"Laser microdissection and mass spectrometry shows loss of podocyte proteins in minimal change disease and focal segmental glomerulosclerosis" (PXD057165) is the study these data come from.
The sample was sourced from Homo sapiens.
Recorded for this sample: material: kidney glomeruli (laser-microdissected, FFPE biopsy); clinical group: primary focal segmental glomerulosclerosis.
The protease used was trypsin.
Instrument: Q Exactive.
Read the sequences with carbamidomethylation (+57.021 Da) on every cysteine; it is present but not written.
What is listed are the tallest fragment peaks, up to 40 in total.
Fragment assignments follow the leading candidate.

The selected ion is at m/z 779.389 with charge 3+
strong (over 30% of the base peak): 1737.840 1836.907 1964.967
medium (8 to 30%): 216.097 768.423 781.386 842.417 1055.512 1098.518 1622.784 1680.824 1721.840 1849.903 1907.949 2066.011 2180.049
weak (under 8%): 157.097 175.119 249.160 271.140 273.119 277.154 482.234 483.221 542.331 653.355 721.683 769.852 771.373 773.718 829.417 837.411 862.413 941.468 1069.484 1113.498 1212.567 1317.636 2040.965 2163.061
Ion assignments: [(542.331, "y5"), (768.423, "y7"), (1317.636, "y11"), (1680.824, "y14"), (1737.840, "y15"), (1836.907, "y16"), (1907.949, "y17"), (1964.967, "y18"), (2066.011, "y19"), (2180.049, "y20"), (157.097, "b2"), (271.140, "b3"), (653.355, "y6-H2O"), (482.234, "b6-H2O"), (483.221, "b6-NH3"), (773.718, "precursor-NH3+++"), (216.097, "internal-NT"), (249.160, "internal-YI-CO"), (273.119, "internal-NTG"), (277.154, "internal-YI")]
Peptide call: GVNTGAVGSYIYDRDPEGK(+14.02)VQP
Confidence in the match: 35%